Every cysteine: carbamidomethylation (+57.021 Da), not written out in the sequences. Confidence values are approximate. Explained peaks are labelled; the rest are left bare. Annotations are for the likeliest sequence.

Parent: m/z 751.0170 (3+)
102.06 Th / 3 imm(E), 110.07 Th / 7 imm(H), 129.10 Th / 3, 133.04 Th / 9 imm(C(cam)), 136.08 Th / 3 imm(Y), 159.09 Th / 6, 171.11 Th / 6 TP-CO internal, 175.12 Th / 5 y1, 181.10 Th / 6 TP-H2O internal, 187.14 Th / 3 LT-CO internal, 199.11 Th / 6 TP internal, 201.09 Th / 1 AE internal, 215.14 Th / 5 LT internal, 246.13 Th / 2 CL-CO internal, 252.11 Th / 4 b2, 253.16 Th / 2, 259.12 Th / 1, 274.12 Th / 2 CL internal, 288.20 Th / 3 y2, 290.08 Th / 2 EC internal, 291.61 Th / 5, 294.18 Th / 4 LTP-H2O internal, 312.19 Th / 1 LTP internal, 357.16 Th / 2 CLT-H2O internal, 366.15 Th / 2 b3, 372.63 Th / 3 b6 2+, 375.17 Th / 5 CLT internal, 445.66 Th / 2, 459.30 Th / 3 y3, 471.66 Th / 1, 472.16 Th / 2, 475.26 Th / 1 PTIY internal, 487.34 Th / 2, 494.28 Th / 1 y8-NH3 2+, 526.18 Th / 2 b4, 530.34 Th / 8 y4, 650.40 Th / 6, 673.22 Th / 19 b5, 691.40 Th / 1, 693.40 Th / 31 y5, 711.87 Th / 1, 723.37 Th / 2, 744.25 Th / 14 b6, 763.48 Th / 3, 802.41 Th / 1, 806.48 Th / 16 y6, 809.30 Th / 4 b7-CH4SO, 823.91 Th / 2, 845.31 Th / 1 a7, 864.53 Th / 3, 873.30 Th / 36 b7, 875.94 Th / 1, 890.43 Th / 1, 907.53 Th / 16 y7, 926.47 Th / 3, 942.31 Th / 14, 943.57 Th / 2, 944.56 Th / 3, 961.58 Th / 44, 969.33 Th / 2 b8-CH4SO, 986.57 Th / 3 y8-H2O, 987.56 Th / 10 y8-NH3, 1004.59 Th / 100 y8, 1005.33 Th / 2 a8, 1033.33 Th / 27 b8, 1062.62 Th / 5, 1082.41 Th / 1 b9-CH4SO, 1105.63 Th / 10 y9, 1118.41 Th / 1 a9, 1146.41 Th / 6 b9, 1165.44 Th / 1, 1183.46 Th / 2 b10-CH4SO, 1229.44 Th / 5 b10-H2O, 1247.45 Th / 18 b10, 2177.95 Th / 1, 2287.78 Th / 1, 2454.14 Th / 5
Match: HNNCM[Oxidation]AECLTPTIYAK[Carbamyl]LR (0.90)
Elemental formula: C93H151N29O30S3 | Calculated mass: 2250.0344 Da | Share of listed intensity explained: 77% | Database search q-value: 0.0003 | Order not fixed by the main ion series: H1-N2

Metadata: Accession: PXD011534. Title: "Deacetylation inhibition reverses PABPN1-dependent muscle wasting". The sample comes from Mus musculus. The sample: genotype: PABPN1 knockdown (shRNA); extract: acetyl-lysine peptide enrichment. Proteins were proteolysed with trypsin. Measured on Q Exactive.